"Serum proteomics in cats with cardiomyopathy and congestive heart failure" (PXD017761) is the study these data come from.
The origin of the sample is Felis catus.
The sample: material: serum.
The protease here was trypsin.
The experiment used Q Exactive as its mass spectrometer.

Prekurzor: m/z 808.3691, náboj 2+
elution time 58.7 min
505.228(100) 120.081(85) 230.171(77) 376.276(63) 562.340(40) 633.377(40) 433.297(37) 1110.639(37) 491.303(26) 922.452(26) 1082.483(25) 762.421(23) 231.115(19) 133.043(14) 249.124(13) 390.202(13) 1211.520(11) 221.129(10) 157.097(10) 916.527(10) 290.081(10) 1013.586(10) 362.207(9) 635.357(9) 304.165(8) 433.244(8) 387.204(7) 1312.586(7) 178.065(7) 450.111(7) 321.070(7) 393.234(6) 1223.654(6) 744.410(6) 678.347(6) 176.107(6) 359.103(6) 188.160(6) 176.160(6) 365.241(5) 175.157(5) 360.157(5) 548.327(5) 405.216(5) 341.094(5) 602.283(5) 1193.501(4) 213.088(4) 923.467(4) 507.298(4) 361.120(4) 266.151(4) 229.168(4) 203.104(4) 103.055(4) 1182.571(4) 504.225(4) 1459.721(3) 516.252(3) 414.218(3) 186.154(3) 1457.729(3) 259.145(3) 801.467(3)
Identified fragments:
  376.28 y1 +K[TMT6plex]
  491.30 y2 +D
  562.34 y3 +A
  633.38 y4 +A
  762.42 y5 +E
  922.45 y6 +C[Carbamidomethyl]
  1082.48 y7 +C[Carbamidomethyl]
  1211.52 y8 +E
  157.10 b2 +GV
  304.17 b3 +F
  405.22 b4 +T
  744.41 y5-H2O
  387.20 b4-H2O
  221.13 internal FT-CO
  231.12 internal FT-H2O
  249.12 internal FT
  290.08 internal EC[Carbamidomethyl]
  321.07 internal C[Carbamidomethyl]C[Carbamidomethyl]
  361.12 internal C[Carbamidomethyl]EA
  450.11 internal EC[Carbamidomethyl]C[Carbamidomethyl]
  120.08 immonium F
  133.04 immonium C(cam)
  230.17 tag ion
Candidate sequences:
1) GVFTEC[Carbamidomethyl]C[Carbamidomethyl]EAADK[TMT6plex]: confident, 99%
Modified residues: carbamidomethylation on C6, carbamidomethylation on C7 and a TMT 6/10/11-plex tag on K12
Formula: C64[13C]4H107N16[15N]O24S2
Calculated mass: 1614.7221 Da
Error: +1.0 ppm
Intensity explained: 59%
Backbone bonds with an ion: 10 of 11
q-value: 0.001
Observed mass: 1614.724 Da